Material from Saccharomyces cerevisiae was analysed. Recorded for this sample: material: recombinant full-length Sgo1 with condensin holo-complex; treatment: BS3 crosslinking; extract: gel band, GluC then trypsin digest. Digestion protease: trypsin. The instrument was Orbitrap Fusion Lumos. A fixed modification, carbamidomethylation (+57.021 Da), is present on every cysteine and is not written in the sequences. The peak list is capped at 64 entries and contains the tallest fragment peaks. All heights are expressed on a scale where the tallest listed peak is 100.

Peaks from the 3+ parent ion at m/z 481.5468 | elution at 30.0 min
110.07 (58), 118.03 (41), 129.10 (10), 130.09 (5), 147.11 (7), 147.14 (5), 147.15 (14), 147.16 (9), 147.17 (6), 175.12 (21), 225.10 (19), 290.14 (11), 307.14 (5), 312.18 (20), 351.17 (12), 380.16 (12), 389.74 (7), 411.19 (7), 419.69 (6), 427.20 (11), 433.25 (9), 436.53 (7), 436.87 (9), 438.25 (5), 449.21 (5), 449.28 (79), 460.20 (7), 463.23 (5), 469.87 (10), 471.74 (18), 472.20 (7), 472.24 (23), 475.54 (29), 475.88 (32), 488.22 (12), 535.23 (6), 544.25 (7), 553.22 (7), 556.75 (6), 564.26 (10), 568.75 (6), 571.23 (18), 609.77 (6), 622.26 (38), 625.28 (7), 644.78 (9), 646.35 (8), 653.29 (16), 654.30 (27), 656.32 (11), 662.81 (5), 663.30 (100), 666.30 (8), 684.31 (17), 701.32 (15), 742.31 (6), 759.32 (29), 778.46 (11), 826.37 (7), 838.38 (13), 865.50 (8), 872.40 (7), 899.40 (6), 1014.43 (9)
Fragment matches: y1 147.11, y2 307.14, y4 535.23, y5 622.26, y6 759.32, y6^2+ 380.16, y7 872.40, y9^2+ 544.25, y10^2+ 609.77, y11^2+ 653.29, b2 225.10, b5 571.23, b6 684.31, b7^2+ 411.19, b10^2+ 568.75, y1-H2O 129.10, y1-NH3 130.09, y11-NH3^2+ 644.78, b5-H2O 553.22, b6-H2O 666.30, a6 656.32, p-H2O^3+ 475.54, imm(H) 110.07, p-H2O^3+ M+1 475.88
Match: HSMSQIHSNNCK (confidence 99%)
Elemental formula: C56H91N21O20S2 | Calculated monoisotopic mass: 1441.6191 Da | Precursor error: -0.3 ppm | Explained intensity: 38% | Bond coverage: 9 of 11 | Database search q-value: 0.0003 | From protein: Ubiquitin carboxyl-terminal hydrolase 8 (UBP8, P50102) | Taxon: Saccharomyces cerevisiae